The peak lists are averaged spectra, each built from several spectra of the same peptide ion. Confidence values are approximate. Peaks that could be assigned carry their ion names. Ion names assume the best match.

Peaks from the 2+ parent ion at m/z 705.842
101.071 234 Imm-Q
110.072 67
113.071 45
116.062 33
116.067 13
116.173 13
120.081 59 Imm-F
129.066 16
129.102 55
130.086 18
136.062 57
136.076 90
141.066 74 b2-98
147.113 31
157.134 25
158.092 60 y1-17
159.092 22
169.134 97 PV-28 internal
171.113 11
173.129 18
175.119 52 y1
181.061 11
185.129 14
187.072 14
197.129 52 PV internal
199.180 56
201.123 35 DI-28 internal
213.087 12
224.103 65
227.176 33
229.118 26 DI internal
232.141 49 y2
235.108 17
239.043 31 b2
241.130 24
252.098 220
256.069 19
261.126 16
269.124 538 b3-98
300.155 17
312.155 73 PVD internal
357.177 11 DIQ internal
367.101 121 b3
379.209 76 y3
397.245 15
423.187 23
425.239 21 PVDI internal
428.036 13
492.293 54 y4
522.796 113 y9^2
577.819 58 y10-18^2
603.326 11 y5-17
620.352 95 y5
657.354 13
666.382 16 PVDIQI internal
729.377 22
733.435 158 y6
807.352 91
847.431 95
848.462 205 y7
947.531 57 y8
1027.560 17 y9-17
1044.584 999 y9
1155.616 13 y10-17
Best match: S(+79.97)AQPVDIQIFGR [almost certain, 99%]
Modifications: phosphorylation on S1 | Molecular formula: C59H96N17O21P | Monoisotopic mass: 1409.6704 Da | Order taken from the database: S1-A2

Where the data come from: The specimen is from Escherichia coli. The method of fragmentation was HCD.